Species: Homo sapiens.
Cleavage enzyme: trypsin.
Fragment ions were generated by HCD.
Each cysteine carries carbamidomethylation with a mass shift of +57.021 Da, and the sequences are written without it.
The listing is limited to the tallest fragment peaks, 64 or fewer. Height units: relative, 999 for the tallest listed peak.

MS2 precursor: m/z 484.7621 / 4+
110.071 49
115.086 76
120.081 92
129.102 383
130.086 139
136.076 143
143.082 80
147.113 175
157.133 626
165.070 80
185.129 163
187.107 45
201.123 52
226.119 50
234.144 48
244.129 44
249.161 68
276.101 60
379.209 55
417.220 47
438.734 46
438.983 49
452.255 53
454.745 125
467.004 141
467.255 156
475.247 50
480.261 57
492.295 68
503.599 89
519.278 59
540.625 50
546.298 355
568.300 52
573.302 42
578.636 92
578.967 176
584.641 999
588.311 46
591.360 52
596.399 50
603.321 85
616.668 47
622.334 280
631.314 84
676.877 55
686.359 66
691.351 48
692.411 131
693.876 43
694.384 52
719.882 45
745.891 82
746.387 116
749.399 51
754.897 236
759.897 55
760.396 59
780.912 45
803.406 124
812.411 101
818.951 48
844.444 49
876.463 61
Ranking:
1. ALDKAFRPELREEFSK	0.99
Modified residues: none | Monoisotopic mass: 1935.0214 Da | Mass error: -1.1 ppm | Cleavages seen: 8 of 15 | Protein's organism: Homo sapiens | Precursor neutral mass: 1935.019 Da | Residues whose order the peaks leave open: A5-E9, L10-E13
Labelled peaks:
110.071 49 ?
115.086 76 ?
120.081 92 immonium F
129.102 383 y1-H2O
130.086 139 y1-NH3
136.076 143 ?
143.082 80 ?
147.113 175 y1
157.133 626 a2
165.070 80 ?
185.129 163 b2
187.107 45 ?
201.123 52 ?
226.119 50 ?
234.144 48 y2
244.129 44 internal DK
249.161 68 ?
276.101 60 ?
379.209 55 ?
417.220 47 ?
438.734 46 y14++++
438.983 49 y14++++ M+1
452.255 53 ?
454.745 125 y7++
467.004 141 y15++++
467.255 156 y15++++ M+1
475.247 50 ?
480.261 57 prec-H2O++++
492.295 68 ?
503.599 89 y12+++
519.278 59 b13+++
540.625 50 ?
546.298 355 y13+++
568.300 52 b14+++
573.302 42 ?
578.636 92 ?
578.967 176 ?
584.641 999 y14+++
588.311 46 ?
591.360 52 ?
596.399 50 ?
603.321 85 ?
616.668 47 ?
622.334 280 y15+++
631.314 84 ?
676.877 55 ?
686.359 66 ?
691.351 48 ?
692.411 131 ?
693.876 43 ?
694.384 52 ?
719.882 45 ?
745.891 82 y12-H2O++
746.387 116 y12-NH3++
749.399 51 ?
754.897 236 y12++
759.897 55 ?
760.396 59 ?
780.912 45 ?
803.406 124 ?
812.411 101 ?
818.951 48 y13++
844.444 49 ?
876.463 61 y14++